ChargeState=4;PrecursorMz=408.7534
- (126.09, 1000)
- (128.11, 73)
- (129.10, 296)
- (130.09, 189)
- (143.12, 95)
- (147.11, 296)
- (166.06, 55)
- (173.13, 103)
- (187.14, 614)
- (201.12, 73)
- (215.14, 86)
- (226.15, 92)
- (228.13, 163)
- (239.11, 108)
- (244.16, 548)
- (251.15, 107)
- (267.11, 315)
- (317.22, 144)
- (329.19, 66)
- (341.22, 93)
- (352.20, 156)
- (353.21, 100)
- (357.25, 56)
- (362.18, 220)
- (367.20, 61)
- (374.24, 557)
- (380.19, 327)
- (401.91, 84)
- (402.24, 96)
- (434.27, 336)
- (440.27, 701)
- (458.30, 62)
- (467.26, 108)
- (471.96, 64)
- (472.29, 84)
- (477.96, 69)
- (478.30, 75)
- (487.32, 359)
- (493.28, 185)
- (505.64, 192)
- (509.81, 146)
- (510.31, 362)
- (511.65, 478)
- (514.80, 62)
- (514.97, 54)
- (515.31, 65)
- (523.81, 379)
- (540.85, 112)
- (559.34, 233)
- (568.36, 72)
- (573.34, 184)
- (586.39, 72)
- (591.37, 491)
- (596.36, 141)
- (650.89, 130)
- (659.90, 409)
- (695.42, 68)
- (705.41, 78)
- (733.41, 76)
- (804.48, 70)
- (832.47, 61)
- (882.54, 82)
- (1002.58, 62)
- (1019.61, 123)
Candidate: VTIHTARPGIVIGK[Acetyl]K [90%]
Theoretical neutral mass: 1630.9883 Da
Error: -2.3 ppm
Cleavages seen: 11 of 14
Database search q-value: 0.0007
Neutral mass: 1630.984 Da
Assigned peaks:
mz,ion
147.11,y1+
317.22,y2+
374.24,y3+
487.32,y4+
244.16,y4++
586.39,y5+
540.85,y10++
591.37,y11++
659.90,y12++
440.27,y12+++
477.96,y13+++
511.65,y14+++
201.12,b2+
467.26,b9++
523.81,b10++
573.34,b11++
129.10,y1-H2O+
130.09,y1-NH3+
650.89,y12-H2O++
514.80,b10-H2O++
173.13,a2+
187.14,internal-TI-CO
215.14,internal-TI
228.13,internal-GK[Acetyl]
239.11,internal-HT
251.15,internal-IH
329.19,internal-TAR
341.22,internal-IGK[Acetyl]
352.20,internal-TIH
126.09,imm. K(ac)-NH3
143.12,imm. K(ac)
478.30,y13+++ 13C
515.31,b10-H2O++ 13C

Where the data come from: Experimental condition: method: data-dependent acquisition. For digestion, trypsin was used. Fragmentation technique: HCD.